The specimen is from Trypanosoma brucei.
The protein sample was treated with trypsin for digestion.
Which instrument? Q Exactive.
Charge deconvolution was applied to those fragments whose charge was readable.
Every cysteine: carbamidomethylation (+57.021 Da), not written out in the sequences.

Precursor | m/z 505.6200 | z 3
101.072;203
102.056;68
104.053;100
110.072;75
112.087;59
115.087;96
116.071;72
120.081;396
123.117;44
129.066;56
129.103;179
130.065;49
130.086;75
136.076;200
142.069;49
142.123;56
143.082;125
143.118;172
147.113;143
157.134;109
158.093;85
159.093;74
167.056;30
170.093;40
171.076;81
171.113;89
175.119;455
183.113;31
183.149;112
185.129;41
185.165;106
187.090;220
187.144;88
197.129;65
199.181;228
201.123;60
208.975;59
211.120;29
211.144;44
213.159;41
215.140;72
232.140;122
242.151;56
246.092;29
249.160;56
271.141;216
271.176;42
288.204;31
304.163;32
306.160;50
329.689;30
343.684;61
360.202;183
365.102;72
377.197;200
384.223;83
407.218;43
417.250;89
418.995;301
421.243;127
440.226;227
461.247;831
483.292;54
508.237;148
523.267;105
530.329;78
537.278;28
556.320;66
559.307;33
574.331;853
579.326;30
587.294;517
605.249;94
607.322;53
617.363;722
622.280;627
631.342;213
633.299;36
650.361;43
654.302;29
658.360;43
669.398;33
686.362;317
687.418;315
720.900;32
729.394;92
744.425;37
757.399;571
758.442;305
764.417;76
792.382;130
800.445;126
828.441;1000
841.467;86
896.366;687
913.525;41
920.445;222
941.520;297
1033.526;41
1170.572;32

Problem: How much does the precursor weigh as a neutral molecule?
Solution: Multiplying (m/z − 1.00728) by 3 gives a neutral mass of 1513.838 Da.

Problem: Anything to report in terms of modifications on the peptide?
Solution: No modifications to list.

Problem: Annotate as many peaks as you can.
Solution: 175.119 y1 +R, 232.140 y2 +G, 360.202 y3 +Q, 461.247 y4 +T, 574.331 y5 +L, 687.418 y6 +L, 440.226 b4, 587.294 b5 +F, 686.362 b6 +V, 343.684 b6++, 757.399 b7 +A, 828.441 b8 +A, 941.520 b9 +L, 158.093 y1-NH3, 556.320 y5-H2O, 669.398 y6-H2O, 211.120 b2-NH3, 800.445 a8, 913.525 a9, 115.087 internal AA-CO, 143.082 internal AA, 143.118 internal VA-CO, 157.134 internal AL-CO, 171.113 internal VA, 185.129 internal AL, 187.144 internal LT-CO, 197.129 internal LT-H2O, 215.140 internal LT, 242.151 internal VAA, 101.072 imm Q, 112.087 imm R-NH3, 120.081 imm F

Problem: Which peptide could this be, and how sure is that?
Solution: ARPDFVAALLTQGR
Probability correct: 99%

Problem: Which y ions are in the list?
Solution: y1, y2, y3, y4, y5 and y6.

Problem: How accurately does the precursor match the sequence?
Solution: +1.1 ppm, based on a calculated m/z of 505.6194.

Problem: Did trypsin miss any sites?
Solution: None present.